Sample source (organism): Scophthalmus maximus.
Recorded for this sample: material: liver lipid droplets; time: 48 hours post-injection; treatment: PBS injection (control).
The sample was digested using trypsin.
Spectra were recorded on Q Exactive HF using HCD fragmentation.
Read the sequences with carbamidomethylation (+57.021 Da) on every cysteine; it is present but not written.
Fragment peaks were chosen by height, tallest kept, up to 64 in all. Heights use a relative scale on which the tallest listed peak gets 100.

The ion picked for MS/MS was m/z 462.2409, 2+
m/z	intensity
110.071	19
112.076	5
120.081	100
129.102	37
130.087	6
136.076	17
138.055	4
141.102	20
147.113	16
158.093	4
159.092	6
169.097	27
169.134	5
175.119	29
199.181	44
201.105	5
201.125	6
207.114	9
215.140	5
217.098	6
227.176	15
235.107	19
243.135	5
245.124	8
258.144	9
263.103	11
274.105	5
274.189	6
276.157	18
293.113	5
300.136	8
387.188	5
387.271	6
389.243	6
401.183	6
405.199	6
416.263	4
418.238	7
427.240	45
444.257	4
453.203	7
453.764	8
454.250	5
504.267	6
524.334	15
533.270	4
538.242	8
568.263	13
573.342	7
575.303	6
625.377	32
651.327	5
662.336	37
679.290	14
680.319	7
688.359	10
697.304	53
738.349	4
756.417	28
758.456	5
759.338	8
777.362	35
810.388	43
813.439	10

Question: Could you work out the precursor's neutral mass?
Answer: The neutral mass is 922.467 Da, from (m/z − 1.00728) × 2.

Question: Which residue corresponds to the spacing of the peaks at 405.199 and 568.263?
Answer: The residue mass of tyrosine (Y) is 163.063, which matches the gap of 163.064.

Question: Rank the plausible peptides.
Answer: ILEYEEK - 0.99

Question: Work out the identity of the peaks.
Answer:
- 147.113: y1
- 276.157: y2
- 405.199: y3
- 568.263: y4
- 697.304: y5
- 810.388: y6
- 227.176: b2
- 777.362: b6
- 129.102: y1-H2O
- 130.087: y1-NH3
- 258.144: y2-H2O
- 387.188: y3-H2O
- 679.290: y5-H2O
- 199.181: a2
- 136.076: Y immonium